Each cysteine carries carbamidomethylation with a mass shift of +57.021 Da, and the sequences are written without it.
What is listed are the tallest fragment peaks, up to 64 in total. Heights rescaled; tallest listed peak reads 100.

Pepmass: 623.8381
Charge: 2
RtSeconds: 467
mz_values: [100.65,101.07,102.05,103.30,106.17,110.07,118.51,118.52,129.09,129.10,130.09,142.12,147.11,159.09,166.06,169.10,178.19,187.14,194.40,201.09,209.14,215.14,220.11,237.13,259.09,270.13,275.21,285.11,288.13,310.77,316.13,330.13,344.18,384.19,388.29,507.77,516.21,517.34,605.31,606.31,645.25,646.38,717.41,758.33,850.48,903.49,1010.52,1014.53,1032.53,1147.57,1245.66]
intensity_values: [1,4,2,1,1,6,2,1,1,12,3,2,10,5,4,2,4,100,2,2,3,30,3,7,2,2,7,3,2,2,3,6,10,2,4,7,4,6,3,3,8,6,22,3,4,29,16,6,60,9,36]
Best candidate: TIEWAEEIKK
Conf.: 0.99
Modified residues: none | Calculated mass: 1245.6605 Da | Precursor mass error: +0.9 ppm | Cleavages seen: 8 of 9 | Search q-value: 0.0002 | Order not shown by the fragments: T1-I2
Identified fragments: 102.05 (imm E), 129.10 (y1-H2O), 130.09 (y1-NH3), 147.11 (y1), 159.09 (imm W), 187.14 (a2), 201.09 (internal AE), 215.14 (b2), 259.09 (internal EE), 275.21 (y2), 288.13 (internal EW-CO), 316.13 (internal EW), 330.13 (internal AEE), 344.18 (b3), 388.29 (y3), 507.77 (y8-H2O++), 516.21 (internal EWAE), 517.34 (y4), 646.38 (y5), 717.41 (y6), 903.49 (y7), 1014.53 (y8-H2O), 1032.53 (y8)

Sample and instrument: The digestion used trypsin. Instrument used: Orbitrap Fusion Lumos.